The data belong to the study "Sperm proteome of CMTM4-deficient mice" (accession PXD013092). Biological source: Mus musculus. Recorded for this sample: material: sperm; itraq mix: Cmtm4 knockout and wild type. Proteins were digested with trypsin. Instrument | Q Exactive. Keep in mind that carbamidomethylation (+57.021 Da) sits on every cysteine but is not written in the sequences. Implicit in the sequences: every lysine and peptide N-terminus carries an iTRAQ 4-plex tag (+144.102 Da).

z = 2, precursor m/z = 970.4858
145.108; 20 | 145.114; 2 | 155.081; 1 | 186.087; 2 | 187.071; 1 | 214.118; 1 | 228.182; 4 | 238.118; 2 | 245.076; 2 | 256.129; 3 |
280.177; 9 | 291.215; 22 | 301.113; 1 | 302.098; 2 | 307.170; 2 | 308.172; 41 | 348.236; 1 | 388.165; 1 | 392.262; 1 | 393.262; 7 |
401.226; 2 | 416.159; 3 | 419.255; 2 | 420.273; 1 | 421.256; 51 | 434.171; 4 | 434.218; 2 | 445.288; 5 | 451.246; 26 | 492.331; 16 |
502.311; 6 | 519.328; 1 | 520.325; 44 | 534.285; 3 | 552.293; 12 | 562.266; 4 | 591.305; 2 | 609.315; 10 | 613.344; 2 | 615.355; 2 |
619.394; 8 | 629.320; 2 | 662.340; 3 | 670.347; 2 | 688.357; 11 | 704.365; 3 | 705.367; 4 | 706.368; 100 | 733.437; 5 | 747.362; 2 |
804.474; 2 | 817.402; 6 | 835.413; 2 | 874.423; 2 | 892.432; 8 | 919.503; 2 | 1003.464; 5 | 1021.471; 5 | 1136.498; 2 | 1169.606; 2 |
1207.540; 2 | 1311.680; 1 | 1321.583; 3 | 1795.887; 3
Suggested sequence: YLVVNADEGEPGTCK
How sure: secure
Molecular formula: C78[13C]6H134N20[15N]2O28S
Calculated mass: 1938.9601 Da
Share of listed intensity explained: 89%
Bond coverage: 14 of 14
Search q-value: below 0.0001
Source protein: NADH dehydrogenase [ubiquinone] flavoprotein 1, mitochondrial (Ndufv1, Q91YT0)
Location: 112-126
Peak labels: 145.108 = intact tag, 155.081 = int(PG), 186.087 = int(NA), 187.071 = int(AD), 214.118 = int(VN), 238.118 = int(PGT-H2O), 245.076 = int(DE), 256.129 = int(PGT), 280.177 = a1, 291.215 = y1, 301.113 = int(NAD), 302.098 = int(DEG), 308.172 = b1, 393.262 = a2, 416.159 = int(PGTC), 421.256 = b2, 434.218 = y2-NH3, 451.246 = y2, 492.331 = a3, 502.311 = b3-H2O, 520.325 = b3, 534.285 = y3-H2O, 552.293 = y3, 591.305 = y4-H2O, 609.315 = y4, 619.394 = b4, 688.357 = y5-H2O, 706.368 = y5, 733.437 = b5, 804.474 = b6, 817.402 = y6-H2O, 835.413 = y6, 874.423 = y7-H2O, 892.432 = y7, 919.503 = b7, 1003.464 = y8-H2O, 1021.471 = y8, 1136.498 = y9, 1207.540 = y10, 1321.583 = y11